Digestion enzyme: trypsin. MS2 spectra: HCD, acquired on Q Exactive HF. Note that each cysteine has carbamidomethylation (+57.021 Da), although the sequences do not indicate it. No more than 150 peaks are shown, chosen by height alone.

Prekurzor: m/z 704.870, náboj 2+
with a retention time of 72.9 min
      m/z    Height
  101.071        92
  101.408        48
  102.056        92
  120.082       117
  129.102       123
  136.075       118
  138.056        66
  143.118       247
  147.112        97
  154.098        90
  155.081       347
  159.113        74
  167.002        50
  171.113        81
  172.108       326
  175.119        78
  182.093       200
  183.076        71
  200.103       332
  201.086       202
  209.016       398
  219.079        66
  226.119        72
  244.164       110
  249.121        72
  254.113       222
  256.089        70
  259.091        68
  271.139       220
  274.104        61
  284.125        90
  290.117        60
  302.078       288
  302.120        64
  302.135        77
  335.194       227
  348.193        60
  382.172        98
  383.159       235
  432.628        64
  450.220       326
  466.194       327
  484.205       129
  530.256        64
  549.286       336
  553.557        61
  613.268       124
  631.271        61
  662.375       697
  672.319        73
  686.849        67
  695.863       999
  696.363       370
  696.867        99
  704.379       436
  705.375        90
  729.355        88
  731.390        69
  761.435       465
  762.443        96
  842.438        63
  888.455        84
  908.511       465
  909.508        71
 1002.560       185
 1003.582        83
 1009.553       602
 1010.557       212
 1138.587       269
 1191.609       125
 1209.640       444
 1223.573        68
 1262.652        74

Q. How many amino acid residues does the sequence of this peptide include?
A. 13 residues long.

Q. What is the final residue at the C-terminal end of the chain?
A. K (lysine).

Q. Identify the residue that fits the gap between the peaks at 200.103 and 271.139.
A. For a gap of 71.036, the match is alanine (A), with residue mass 71.037.

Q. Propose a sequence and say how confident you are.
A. QAAETFVLVDSTK [99%]

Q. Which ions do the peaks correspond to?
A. 147.112 = y1, 335.194 = y3, 450.220 = y4, 549.286 = y5, 662.375 = y6, 761.435 = y7, 908.511 = y8, 1009.553 = y9, 1138.587 = y10, 1209.640 = y11, 200.103 = b2, 271.139 = b3, 129.102 = y1-H2O, 1191.609 = y11-H2O, 1262.652 = y12-H2O, 182.093 = b2-H2O, 183.076 = b2-NH3, 254.113 = b3-NH3, 382.172 = b4-H2O, 383.159 = b4-NH3, 484.205 = b5-NH3, 631.271 = b6-NH3, 729.355 = b7-H2O, 842.438 = b8-H2O, 101.071 = a1, 172.108 = a2, 695.863 = prec-H2O²⁺, 201.086 = internal-AE, 249.121 = internal-TF, 284.125 = internal-AET-H2O, 302.135 = internal-AET, 348.193 = internal-TFV, 102.056 = imm. E, 120.082 = imm. F, 696.363 = prec-H2O²⁺ 13C, 696.867 = prec-H2O²⁺ 13C2, 762.443 = y7 13C, 909.508 = y8 13C, 1010.557 = y9 13C

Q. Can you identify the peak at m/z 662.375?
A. Peak at m/z 662.375, assigned y6: the last 6 residues (LVDSTK), charge 1+.

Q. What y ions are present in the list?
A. y1, y3, y4, y5, y6, y7, y8, y9, y10 and y11.

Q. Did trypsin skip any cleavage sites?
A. None present.

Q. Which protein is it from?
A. DeoR family transcriptional regulator (BSQ49_00320, A0A3S6QLM4, Liquorilactobacillus hordei), residues 198 to 210.